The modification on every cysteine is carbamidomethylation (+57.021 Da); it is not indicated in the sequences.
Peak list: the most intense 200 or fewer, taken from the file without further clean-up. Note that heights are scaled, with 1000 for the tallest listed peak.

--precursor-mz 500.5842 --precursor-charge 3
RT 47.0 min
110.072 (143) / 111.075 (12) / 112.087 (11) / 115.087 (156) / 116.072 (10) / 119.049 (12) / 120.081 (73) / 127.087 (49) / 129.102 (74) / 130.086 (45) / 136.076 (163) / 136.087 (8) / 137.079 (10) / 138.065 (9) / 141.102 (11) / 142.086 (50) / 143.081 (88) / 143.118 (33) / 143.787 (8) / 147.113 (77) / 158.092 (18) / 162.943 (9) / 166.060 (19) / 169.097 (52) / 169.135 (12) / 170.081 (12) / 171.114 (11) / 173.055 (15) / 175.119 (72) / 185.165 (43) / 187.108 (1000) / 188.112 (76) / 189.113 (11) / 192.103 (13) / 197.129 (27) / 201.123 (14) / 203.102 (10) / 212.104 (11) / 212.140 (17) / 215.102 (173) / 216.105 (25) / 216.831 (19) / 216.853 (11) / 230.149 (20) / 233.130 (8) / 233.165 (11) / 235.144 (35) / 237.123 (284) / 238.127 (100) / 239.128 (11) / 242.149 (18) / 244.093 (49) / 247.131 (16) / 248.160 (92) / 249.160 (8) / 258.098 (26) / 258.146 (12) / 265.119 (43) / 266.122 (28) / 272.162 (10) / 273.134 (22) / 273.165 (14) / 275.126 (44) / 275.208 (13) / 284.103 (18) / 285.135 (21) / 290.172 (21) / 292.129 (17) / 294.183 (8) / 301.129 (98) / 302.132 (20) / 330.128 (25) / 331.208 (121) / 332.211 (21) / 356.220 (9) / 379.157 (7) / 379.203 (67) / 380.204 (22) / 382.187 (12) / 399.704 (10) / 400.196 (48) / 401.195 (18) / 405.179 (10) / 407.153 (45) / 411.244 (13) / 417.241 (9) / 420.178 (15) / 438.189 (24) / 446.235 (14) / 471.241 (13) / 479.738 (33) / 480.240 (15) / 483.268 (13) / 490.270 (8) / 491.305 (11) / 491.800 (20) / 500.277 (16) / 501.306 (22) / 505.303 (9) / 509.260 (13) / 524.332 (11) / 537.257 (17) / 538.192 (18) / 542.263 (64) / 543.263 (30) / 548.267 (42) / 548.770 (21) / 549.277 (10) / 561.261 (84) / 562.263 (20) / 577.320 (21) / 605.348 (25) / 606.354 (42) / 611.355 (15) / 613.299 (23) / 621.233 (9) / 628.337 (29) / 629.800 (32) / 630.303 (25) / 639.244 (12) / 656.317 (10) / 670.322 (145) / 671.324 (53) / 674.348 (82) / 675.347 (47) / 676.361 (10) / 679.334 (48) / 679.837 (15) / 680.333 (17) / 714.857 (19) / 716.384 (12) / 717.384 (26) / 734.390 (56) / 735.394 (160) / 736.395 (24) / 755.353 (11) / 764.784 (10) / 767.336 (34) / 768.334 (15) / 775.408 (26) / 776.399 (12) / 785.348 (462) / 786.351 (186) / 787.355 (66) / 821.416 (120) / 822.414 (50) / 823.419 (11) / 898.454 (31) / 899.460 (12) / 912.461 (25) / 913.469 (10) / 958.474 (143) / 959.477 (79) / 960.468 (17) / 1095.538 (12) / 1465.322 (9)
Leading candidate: AAVYHHFIS[+27.9949]DGVR - fairly high, 90%
Mods: formylation on S9; Theoretical neutral mass: 1498.7317 Da; Error: -0.6 ppm; Explained intensity: 30%; Protein: Complement C3 (C3, P01024); Location: 914-926; Organism: Homo sapiens; Neutral mass: 1498.731 Da
Peak identities: 110.07 H immonium, 111.08 H immonium isotope, 112.09 R-NH3 immonium, 115.09 a2, 120.08 F immonium, 136.08 Y immonium, 137.08 Y immonium isotope, 143.08 b2, 158.09 y1-NH3, 175.12 y1, 242.15 b3, 331.21 y3, 332.21 y3 isotope, 400.20 internal VYH, 438.19 internal YHH, 446.24 y4, 479.74 y8++, 480.24 y8++ isotope, 537.26 internal VYHH, 542.26 b5, 543.26 b5 isotope, 548.27 y9++, 548.77 y9++ isotope, 561.26 y5, 562.26 y5 isotope, 629.80 y10++, 630.30 y10++ isotope, 670.32 y11-H2O++, 674.35 y6, 675.35 y6 isotope, 679.33 b6, 680.33 b6 isotope, 714.86 y12++, 821.42 y7, 822.41 y7 isotope, 823.42 y7 2nd isotope, 958.47 y8, 959.48 y8 isotope, 1095.54 y9

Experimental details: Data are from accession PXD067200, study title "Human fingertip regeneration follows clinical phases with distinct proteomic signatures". The sample was obtained from Homo sapiens. Conditions of this sample: material: wound fluid; clinical group: fingertip amputation wound; treatment: silicone finger cap. Cleaved with trypsin. For these measurements the instrument was Q Exactive HF.